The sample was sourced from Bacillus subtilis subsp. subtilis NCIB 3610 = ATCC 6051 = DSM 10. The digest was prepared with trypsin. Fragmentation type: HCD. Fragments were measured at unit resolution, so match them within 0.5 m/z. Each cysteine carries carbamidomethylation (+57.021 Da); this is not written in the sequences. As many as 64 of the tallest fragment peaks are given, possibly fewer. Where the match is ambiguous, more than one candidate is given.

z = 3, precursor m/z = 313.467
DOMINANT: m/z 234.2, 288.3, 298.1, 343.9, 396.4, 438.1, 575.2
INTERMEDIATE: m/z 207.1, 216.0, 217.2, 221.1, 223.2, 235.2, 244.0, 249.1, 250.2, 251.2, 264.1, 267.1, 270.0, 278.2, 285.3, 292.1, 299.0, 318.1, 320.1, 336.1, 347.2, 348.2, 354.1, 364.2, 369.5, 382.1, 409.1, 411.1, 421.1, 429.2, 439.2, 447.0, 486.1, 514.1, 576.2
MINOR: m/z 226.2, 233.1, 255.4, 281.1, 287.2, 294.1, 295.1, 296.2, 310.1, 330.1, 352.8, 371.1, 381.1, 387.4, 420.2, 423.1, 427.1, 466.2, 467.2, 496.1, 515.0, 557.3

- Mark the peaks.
  278.2: y2 +MK
438.1: y3 +C
575.2: y4 +H
288.3: y4(2+)
352.8: y5(2+) +E
396.4: y6(2+) +S
364.2: b3 +FSE
251.2: b4(2+) +H
420.2: y3-H2O
207.1: a2
439.2: y3+i
576.2: y4+i

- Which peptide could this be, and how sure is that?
  1. FSEHCMK: 0.99

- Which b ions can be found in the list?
  b3 and b4.